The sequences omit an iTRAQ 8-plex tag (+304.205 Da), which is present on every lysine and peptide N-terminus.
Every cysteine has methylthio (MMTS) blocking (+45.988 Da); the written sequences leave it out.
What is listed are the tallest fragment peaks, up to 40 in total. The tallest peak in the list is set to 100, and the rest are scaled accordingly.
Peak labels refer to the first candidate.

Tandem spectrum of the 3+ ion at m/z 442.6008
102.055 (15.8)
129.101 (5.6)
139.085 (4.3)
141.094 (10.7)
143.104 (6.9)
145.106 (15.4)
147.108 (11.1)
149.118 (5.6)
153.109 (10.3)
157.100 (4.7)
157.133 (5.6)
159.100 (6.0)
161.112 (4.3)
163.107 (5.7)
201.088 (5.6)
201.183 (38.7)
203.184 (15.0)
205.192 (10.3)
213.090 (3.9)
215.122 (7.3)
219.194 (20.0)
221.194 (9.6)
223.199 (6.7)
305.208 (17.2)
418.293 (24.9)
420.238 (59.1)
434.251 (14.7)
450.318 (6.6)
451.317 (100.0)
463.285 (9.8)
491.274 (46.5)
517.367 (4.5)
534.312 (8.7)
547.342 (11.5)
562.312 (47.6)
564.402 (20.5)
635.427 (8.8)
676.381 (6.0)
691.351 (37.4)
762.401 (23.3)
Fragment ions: 451.317 y1 +K | 564.402 y2 +I | 635.427 y3 +A | 420.238 b1 +D | 491.274 b2 +A | 562.312 b3 +A | 691.351 b4 +E | 762.401 b5 +A | 463.285 a2 | 534.312 a3 | 201.088 internal AE | 102.055 imm(E)
ID: DAAEAIK
Confidence: very strong
Modifications: only the fixed ones; Matched intensity: 57%; Cleavages seen: 6 of 6; Organism: Homo sapiens; Observed mass: 1324.781 Da

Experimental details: The sample comes from Homo sapiens. Sample details: strain: Calu-3; material: cells. enzyme=trypsin. The mass spectrometer was TripleTOF 5600.